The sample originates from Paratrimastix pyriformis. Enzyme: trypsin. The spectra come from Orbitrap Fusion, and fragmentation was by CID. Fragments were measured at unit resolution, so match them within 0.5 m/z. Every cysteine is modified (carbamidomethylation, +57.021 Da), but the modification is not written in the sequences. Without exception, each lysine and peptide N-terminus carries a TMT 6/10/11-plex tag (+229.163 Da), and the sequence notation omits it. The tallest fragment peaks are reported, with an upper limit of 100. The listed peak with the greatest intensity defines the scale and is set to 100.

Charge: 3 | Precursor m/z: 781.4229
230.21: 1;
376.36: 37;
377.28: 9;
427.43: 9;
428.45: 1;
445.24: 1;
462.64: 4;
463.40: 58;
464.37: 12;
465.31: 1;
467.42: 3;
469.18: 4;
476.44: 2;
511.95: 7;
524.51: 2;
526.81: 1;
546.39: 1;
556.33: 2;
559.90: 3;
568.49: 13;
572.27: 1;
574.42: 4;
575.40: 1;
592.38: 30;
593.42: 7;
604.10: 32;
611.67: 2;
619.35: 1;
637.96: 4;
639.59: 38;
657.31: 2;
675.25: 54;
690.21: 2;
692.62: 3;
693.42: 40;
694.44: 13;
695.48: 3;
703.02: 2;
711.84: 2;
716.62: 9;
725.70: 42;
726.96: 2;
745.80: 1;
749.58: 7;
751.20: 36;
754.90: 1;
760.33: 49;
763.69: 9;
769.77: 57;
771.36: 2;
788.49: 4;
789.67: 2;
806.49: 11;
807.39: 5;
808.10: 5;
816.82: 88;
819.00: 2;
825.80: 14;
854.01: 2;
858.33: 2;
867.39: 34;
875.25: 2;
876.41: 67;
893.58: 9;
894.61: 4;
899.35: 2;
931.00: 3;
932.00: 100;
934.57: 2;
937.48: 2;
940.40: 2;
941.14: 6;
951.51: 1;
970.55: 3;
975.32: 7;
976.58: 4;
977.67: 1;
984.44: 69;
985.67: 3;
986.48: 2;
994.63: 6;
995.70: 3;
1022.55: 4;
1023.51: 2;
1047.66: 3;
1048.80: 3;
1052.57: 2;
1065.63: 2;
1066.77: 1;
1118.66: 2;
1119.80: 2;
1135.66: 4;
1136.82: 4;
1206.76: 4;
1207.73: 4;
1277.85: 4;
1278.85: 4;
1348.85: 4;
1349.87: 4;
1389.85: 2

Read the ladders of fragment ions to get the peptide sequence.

Charge 3+ and m/z 781.4229 put the neutral mass of the precursor at 2341.247 Da.

We read the y series from the C-terminus, starting from water plus a proton (19.018):
y1 376.36: +357.34 = K(+229.16)
y2 463.40: +87.04 = S
y3 592.38: +128.98 = E
y4 693.42: +101.04 = T
y5 806.49: +113.07 = L/I
y6 893.58: +87.09 = S
y7 994.63: +101.05 = T
y? 1207.73: +213.10 = a gap, perhaps G + R, or N + V
The last y ion falls 1134.52 short of MH+, which corresponds to a stretch of undetermined residues

Beginning at a proton (1.007), read the b ions from the N-terminus:
b? 1022.55: +1021.54 = a stretch of undetermined residues
b? 1135.66: +113.11 = L/I
b? 1206.76: +71.10 = A
b? 1348.85: +142.09 = a gap consistent with A + A

From these steps alone: [1021.54 Da]LA[142.09 Da]TSLTESK. I and L are not distinguished.

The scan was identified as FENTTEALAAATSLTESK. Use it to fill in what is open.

1021.54 = (tmt)-FENTTEA (calculated 1021.492)
142.09 = AA (calculated 142.074)
Total: 2341.242 Da calculated, 2341.247 Da from the precursor.

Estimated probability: 99%
Fragment annotation: y1 +K 376.36; y2 +S 463.40; y3 +E 592.38; y4 +T 693.42; y5 +L 806.49; y6 +S 893.58; y7 +T 994.63; y10 +AAA 1207.73; b7 1022.55; b8 +L 1135.66; b8^2 568.49; b9 +A 1206.76; b9^2 604.10; b10^2 +A 639.59; b11 +A 1348.85; b11^2 675.25; b12^2 +T 725.70; b14^2 +SL 825.80; b15^2 +T 876.41; b17^2 +ES 984.44; y3-H2O 574.42; y5-H2O 788.49; y7-H2O 976.58; y8-H2O 1047.66; y9-H2O^2 559.90; b12-H2O^2 716.62; y2 M+1 464.37; y3-H2O M+1 575.40; y3 M+1 593.42; y4 M+1 694.44; y5-H2O M+1 789.67; y5 M+1 807.39; y6 M+1 894.61; y7-H2O M+1 977.67; y7 M+1 995.70; b7 M+1 1023.51